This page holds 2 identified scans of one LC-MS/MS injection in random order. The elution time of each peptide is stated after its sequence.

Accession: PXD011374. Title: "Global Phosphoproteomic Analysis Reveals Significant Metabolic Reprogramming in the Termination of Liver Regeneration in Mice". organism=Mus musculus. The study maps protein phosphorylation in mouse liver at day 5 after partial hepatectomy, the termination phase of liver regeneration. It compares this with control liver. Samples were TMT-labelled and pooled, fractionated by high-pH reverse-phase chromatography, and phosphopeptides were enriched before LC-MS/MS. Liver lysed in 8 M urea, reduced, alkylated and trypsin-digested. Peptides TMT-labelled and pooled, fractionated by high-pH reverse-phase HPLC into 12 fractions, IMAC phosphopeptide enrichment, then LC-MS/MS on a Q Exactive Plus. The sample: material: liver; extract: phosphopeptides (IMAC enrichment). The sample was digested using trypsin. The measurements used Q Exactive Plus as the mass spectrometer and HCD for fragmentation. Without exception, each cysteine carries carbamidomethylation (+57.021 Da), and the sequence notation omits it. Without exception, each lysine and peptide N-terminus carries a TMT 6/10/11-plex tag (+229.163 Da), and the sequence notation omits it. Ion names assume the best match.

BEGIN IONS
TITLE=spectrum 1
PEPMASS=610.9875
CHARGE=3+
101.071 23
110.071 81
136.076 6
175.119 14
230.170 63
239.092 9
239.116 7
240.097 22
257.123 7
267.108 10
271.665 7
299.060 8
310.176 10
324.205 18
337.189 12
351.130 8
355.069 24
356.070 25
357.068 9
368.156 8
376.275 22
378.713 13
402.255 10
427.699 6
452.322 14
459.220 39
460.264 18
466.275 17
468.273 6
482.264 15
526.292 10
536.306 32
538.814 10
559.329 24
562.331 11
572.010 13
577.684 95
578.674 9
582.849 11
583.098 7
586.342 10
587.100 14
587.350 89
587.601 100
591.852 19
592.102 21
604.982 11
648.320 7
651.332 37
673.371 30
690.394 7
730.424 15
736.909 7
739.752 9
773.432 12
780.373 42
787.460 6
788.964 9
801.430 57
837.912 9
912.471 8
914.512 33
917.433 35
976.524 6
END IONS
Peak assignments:
- y1+ +K, 376.275
- y2+ +C, 536.306
- y3+ +D, 651.332
- y4+ +E, 780.373
- y5+ +H, 917.433
- y5++, 459.220
- b2+ +TE, 460.264
- b3+ +V, 559.329
- b4+ +N, 673.371
- b5+ +Q, 801.430
- b6+ +I, 914.512
- b7++ +H, 526.292
- b9++ +ED, 648.320
- a5+, 773.432
- p-H2O+++, 604.982
- imm(Q), 101.071
- imm(H), 110.071
- intact tag, 230.170
Best match: TEVNQIHEDCK (99%)
RT: 31.0 min

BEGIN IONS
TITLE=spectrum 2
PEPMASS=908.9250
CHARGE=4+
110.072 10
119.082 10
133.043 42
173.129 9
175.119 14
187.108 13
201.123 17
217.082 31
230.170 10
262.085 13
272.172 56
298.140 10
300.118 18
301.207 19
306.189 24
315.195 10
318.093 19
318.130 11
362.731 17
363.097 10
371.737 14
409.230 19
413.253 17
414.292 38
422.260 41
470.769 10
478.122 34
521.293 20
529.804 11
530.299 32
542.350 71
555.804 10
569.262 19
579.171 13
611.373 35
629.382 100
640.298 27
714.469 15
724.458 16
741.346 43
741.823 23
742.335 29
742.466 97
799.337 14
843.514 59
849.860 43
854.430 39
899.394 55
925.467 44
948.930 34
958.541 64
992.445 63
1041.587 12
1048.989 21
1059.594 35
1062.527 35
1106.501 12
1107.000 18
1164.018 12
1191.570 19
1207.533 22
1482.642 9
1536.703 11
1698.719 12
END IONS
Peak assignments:
- y1+ +R, 175.119
- y2+ +P, 272.172
- y3+ +H, 409.230
- y4+ +C, 569.262
- y5+ +A, 640.298
- y6+ +T, 741.346
- y7+ +L, 854.430
- y8+ +A, 925.467
- y9+ +H, 1062.527
- y10+ +E, 1191.570
- y12+ +CM, 1482.642
- y12++, 741.823
- y13++ +D, 799.337
- y14+ +T, 1698.719
- y14++, 849.860
- y15++ +V, 899.394
- y16++ +V, 948.930
- y17++ +S, 992.445
- y18++ +L, 1048.989
- y19++ +D, 1106.501
- y20++ +D, 1164.018
- y21++ +S, 1207.533
- b1+ +A, 301.207
- b2+ +I, 414.292
- b3+ +Q, 542.350
- b4+ +S, 629.382
- b5+ +L, 742.466
- b6+ +T, 843.514
- b7+ +D, 958.541
- b8+ +T, 1059.594
- b12+, 1536.703
- b4-H2O+, 611.373
- b5-H2O+, 724.458
- b8-H2O+, 1041.587
- a5+, 714.469
- internal SL-CO, 173.129
- internal SV, 187.108
- internal SL, 201.123
- internal TD, 217.082
- internal TC, 262.085
- internal TDT-H2O, 300.118
- internal SDD, 318.093
- internal TDT, 318.130
- internal CSD, 363.097
- internal CSDD, 478.122
- imm(H), 110.072
- imm(C(cam)), 133.043
- intact tag, 230.170
- y19++ iso1, 1107.000
Best match: AIQSLTDTCSDDLSVVTDCMEHALTACHPR (99%)
RT: 54.8 min